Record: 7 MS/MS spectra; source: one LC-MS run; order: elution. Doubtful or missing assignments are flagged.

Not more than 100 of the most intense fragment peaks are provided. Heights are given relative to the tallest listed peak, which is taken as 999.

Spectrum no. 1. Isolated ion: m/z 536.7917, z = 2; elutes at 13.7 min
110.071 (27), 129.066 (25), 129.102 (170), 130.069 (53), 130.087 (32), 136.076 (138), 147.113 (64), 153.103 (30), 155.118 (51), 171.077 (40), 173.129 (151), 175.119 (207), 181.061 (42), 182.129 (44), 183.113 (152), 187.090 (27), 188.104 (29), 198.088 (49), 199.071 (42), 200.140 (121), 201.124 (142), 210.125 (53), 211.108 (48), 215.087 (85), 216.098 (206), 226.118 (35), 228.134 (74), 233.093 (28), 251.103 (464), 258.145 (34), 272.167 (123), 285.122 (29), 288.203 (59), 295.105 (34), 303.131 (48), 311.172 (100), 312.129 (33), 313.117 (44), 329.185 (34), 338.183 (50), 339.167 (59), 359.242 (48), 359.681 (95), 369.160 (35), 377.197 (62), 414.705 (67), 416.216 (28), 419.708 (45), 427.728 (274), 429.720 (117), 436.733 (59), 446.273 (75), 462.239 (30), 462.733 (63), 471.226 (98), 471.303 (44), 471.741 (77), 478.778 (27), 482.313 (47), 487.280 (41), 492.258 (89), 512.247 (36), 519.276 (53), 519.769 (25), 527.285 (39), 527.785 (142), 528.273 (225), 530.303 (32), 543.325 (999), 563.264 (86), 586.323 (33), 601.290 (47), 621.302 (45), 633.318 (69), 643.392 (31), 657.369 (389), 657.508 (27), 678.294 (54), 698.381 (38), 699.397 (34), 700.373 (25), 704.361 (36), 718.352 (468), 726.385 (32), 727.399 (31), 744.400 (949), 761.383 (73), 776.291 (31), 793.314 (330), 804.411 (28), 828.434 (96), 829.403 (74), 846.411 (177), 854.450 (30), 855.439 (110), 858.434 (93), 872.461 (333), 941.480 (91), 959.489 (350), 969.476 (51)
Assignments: y1 (175.119) | y2 (288.203) | y3 (359.242) | y4 (446.273) | y5 (543.325) | y5(2+) (272.167) | y6 (657.369) | y7 (744.400) | y8 (872.461) | y8(2+) (436.733) | y9 (959.489) | b2 (201.124) | b3 (329.185) | b4 (416.216) | y7-H2O (726.385) | y8-H2O (854.450) | y8-NH3 (855.439) | y8-H2O(2+) (427.728) | y9-H2O (941.480) | y9-NH3(2+) (471.741) | b2-H2O (183.113) | b3-H2O (311.172) | b5-H2O (512.247) | a2 (173.129) | precursor-H2O(2+) (527.785) | internal-SQ-CO (188.104) | internal-SQ-H2O (198.088) | internal-SQ (216.098) | internal-SQS-H2O (285.122) | internal-SQS (303.131)
Matches:
1) LSQSNPSALR (99%)
Explained intensity: 51%; Protein: Transitional endoplasmic reticulum ATPase (Vcp, Q01853); Protein's organism: Mus musculus; Order not fixed by the main ion series: none

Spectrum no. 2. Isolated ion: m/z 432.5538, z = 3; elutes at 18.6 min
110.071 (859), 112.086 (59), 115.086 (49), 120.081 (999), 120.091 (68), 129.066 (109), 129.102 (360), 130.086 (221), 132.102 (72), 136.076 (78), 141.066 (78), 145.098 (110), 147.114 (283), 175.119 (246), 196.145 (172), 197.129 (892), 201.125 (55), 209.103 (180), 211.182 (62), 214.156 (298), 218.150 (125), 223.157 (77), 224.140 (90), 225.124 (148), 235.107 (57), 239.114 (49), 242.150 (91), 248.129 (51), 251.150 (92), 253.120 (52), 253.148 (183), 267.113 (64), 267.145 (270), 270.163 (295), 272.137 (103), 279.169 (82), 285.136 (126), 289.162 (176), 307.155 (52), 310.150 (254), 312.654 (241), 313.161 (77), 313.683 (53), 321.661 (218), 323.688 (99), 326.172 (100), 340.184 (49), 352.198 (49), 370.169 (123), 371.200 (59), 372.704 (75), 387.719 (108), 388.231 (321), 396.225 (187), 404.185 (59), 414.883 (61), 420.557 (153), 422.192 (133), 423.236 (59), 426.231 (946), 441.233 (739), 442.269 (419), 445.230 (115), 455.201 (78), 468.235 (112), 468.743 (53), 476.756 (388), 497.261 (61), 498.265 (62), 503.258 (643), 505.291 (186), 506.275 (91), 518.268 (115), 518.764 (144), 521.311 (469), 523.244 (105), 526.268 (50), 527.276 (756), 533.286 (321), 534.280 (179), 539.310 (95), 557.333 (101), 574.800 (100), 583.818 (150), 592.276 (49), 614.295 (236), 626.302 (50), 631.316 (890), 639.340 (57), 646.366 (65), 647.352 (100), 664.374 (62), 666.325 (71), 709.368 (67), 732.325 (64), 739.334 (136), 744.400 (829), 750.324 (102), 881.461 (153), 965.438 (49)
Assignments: y1 (147.114) | y2 (218.150) | y5 (557.333) | y5(2+) (279.169) | y6(2+) (313.683) | y9(2+) (506.275) | y10(2+) (574.800) | b2 (285.136) | b3 (422.192) | b4 (523.244) | b6 (739.334) | b6(2+) (370.169) | b8 (965.438) | y1-H2O (129.102) | y1-NH3 (130.086) | y2-NH3 (201.125) | y4-H2O (442.269) | y5-H2O (539.310) | y5-H2O(2+) (270.163) | y9-H2O(2+) (497.261) | b3-H2O (404.185) | b4-H2O(2+) (253.120) | imm. H (110.071) | imm. F (120.081)
Matches:
1) FHHTFS(-18.01)PEIAK (70%)
2) FHHT(-18.01)FSPEIAK (20%)
3) another sequence or form (10%)
Protein: Protein disulfide-isomerase A4 (Pdia4, P08003); Protein's organism: Mus musculus

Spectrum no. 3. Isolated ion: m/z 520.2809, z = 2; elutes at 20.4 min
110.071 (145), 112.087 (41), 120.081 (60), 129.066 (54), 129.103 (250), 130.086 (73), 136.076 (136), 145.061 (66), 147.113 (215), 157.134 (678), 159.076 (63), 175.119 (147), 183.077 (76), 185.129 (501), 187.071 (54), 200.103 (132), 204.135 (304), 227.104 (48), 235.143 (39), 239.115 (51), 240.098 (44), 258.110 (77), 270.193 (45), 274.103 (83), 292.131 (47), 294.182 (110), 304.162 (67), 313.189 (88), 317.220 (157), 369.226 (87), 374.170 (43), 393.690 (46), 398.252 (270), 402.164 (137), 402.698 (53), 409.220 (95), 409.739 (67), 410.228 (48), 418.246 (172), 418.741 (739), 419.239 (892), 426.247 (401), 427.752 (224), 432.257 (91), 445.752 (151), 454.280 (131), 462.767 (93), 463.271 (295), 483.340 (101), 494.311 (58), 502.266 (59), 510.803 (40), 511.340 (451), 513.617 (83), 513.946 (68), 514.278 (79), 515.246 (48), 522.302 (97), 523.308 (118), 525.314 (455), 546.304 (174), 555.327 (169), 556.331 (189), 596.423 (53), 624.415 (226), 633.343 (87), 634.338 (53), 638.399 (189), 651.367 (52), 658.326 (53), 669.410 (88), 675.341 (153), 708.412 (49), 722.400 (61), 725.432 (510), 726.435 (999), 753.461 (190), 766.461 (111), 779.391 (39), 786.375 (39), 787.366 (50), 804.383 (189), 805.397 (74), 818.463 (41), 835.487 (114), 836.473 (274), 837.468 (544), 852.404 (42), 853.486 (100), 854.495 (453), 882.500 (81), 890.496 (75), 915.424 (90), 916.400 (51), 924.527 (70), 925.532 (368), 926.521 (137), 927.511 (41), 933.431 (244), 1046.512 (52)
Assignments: y1 (175.119) | y3 (369.226) | y4 (426.247) | y5 (525.314) | y6 (638.399) | y7 (766.461) | b2 (145.061) | b3 (274.103) | b4 (402.164) | b5 (515.246) | y4-NH3 (409.220) | a4 (374.170) | imm. R-NH3 (112.087)
Matches:
1) SGQ(+0.98)QIVGPPR (90%)
Explained intensity: 12%; Protein: NSFL1 cofactor p47 (Nsfl1c, Q9CZ44); Protein's organism: Mus musculus; Order not fixed by the main ion series: S1-G2

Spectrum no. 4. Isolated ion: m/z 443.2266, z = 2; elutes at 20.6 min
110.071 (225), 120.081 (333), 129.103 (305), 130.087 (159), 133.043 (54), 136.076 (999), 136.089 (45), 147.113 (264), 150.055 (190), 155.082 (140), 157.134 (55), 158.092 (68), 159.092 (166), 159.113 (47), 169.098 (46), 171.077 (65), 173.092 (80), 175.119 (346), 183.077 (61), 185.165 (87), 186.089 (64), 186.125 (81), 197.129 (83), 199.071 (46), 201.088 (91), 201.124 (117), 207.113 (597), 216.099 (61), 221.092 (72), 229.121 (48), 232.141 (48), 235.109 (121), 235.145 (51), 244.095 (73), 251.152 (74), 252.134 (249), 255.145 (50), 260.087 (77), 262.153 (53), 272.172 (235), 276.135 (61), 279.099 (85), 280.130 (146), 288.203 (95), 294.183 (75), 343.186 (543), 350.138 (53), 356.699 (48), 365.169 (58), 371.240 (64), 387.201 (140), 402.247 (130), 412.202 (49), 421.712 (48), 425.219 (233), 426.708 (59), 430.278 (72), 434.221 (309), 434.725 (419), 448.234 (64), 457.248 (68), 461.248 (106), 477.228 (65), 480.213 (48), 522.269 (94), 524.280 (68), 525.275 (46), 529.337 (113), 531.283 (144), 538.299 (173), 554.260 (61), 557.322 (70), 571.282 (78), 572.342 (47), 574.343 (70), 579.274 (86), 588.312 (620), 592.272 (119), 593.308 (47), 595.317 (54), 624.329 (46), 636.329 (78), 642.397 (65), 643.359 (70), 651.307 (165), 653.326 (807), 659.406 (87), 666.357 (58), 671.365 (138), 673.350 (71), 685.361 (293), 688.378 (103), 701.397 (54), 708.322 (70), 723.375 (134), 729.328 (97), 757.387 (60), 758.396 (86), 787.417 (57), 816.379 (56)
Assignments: y1 (147.113) | y2 (294.183) | y3 (457.248) | y4 (571.282) | y6 (757.387) | b2 (216.099) | b5 (592.272) | y1-H2O (129.103) | y1-NH3 (130.087) | y4-NH3 (554.260) | y5-NH3 (653.326) | b2-NH3 (199.071) | precursor-H2O(2+) (434.221) | imm. F (120.081) | imm. Y (136.076)
Matches:
1) QSVNYFK (90%)
Explained intensity: 28%; Order not fixed by the main ion series: none

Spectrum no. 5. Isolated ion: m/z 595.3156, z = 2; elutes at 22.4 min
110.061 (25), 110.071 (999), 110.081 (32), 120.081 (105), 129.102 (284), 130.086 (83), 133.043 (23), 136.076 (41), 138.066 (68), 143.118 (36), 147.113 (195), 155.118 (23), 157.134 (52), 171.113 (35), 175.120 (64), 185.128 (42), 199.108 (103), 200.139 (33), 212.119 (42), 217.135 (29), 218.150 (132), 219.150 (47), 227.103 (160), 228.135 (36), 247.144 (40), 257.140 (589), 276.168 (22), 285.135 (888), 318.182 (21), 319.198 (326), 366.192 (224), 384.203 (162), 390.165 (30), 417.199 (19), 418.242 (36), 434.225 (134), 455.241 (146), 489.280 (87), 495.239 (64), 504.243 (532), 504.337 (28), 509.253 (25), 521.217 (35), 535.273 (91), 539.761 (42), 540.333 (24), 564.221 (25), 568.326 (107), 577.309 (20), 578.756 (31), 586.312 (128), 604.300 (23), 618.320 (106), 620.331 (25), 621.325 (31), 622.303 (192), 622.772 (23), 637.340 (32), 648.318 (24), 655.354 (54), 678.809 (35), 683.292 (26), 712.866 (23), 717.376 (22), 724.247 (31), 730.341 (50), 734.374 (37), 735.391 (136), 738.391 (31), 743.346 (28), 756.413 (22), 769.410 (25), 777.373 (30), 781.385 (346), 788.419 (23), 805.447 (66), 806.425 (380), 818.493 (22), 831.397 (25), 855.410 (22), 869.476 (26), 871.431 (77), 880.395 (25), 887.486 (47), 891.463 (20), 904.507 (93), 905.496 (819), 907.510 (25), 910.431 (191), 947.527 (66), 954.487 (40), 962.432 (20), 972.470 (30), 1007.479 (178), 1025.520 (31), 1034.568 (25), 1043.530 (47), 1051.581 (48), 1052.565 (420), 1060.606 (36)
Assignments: y1 (147.113) | y2 (218.150) | y3 (319.198) | y4 (434.225) | y5 (535.273) | y6 (622.303) | y7 (735.391) | y8 (806.425) | y9 (905.496) | y10 (1052.565) | b2 (285.135) | b3 (384.203) | b4 (455.241) | b5 (568.326) | b6 (655.354) | b8 (871.431) | b9 (972.470) | y1-H2O (129.102) | y1-NH3 (130.086) | y2-H2O (200.139) | y4-NH3 (417.199) | y6-H2O (604.300) | y7-H2O (717.376) | y8-H2O (788.419) | y9-H2O (887.486) | b3-H2O (366.192) | b6-H2O (637.340) | b7-H2O (738.391) | a2 (257.140) | a5 (540.333) | precursor-H2O(2+) (586.312) | internal-VA-CO (143.118) | internal-AL-CO (157.134) | internal-VA (171.113) | internal-AL (185.128) | internal-FV-CO (219.150) | internal-FV (247.144) | internal-FVA (318.182) | imm. H (110.071) | imm. F (120.081)
Matches:
1) HFVALSTN(+0.98)TAK (99%)
Explained intensity: 67%; Order not fixed by the main ion series: none

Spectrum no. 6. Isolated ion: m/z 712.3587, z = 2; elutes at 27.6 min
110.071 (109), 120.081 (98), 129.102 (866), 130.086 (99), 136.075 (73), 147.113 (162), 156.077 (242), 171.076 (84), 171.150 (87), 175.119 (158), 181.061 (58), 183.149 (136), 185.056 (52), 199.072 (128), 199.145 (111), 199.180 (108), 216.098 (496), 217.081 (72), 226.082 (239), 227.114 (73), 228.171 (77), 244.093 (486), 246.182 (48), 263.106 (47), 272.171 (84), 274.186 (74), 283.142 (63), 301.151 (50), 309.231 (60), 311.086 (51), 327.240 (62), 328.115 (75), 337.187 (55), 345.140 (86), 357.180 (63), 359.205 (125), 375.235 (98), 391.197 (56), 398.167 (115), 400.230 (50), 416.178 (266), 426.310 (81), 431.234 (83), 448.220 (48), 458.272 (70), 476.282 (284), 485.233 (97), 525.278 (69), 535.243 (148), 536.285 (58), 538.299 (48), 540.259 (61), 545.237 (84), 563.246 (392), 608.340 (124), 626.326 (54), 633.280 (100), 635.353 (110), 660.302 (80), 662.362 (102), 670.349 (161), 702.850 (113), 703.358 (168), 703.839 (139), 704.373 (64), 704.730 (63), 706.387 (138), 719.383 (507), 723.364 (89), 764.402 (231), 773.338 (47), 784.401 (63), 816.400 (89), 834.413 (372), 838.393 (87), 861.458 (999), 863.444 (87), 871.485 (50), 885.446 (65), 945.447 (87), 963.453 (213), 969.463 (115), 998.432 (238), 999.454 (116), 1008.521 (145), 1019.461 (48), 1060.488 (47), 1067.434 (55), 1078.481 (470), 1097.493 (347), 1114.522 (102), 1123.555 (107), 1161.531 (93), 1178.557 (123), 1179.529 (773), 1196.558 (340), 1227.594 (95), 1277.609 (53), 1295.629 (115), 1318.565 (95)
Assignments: y1 (156.077) | y2 (227.114) | y5 (525.278) | y8 (764.402) | y9 (861.458) | y9(2+) (431.234) | y10 (1008.521) | y11 (1123.555) | y12(2+) (626.326) | b3 (301.151) | b4 (416.178) | b5 (563.246) | b6 (660.302) | b3-H2O (283.142) | b4-H2O (398.167) | b5-H2O (545.237) | precursor-NH3(2+) (703.839) | internal-PPAA (337.187) | internal-KDF (391.197) | internal-PPAAAQ (536.285) | internal-PAAAQV (538.299) | imm. H (110.071) | imm. F (120.081)
Matches:
1) GDKDFPPAAAQVAH (90%)
Explained intensity: 24%; Protein: Death-associated protein 1 (Dap, Q91XC8); Protein's organism: Mus musculus; Order not fixed by the main ion series: G1-D2, P7-A9, A10-V12

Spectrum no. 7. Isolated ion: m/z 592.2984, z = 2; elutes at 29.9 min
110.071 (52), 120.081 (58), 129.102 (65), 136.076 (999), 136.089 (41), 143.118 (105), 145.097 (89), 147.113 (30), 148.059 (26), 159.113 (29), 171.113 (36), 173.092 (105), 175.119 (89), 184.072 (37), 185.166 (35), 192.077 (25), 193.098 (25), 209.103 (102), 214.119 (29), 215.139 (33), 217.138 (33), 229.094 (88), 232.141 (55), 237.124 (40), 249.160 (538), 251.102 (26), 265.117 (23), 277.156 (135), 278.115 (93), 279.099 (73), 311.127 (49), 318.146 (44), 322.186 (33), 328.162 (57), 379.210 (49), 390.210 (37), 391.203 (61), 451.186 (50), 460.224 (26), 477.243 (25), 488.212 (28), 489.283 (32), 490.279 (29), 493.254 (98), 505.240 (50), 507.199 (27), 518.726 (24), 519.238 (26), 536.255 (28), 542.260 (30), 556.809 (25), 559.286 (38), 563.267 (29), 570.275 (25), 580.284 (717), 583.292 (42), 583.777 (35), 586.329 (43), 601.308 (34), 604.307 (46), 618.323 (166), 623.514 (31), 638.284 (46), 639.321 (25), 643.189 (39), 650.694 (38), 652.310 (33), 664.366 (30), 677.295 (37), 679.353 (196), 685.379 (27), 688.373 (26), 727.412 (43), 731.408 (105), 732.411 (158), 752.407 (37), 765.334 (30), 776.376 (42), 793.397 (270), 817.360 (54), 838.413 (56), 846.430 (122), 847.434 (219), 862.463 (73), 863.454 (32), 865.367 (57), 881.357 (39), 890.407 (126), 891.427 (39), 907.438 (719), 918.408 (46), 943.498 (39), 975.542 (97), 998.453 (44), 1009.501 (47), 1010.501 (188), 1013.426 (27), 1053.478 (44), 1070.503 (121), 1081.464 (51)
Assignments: y1 (175.119) | y2 (232.141) | y3 (379.210) | y4 (493.254) | y5 (580.284) | y6 (679.353) | y7 (793.397) | y8 (907.438) | y9 (1070.503) | b2 (277.156) | b3 (391.203) | b4 (505.240) | b5 (604.307) | y7-NH3 (776.376) | y8-NH3 (890.407) | y9-NH3 (1053.478) | b4-NH3 (488.212) | a2 (249.160) | a4 (477.243) | precursor-H2O(2+) (583.292) | precursor-NH3(2+) (583.777) | internal-NV (214.119) | internal-NN (229.094) | internal-YN (278.115) | internal-NNV (328.162) | imm. F (120.081) | imm. Y (136.076)
Matches:
1) LYNNVSNFGR (99%)
Explained intensity: 56%; Order not fixed by the main ion series: none

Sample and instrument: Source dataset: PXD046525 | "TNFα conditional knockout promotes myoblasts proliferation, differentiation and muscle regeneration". Biological source: Mus musculus. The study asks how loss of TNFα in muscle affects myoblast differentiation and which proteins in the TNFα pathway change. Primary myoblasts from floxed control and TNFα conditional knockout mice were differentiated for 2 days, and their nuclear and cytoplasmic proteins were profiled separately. Digest: trypsin. MS/MS on Orbitrap Exploris 480, fragmentation by HCD.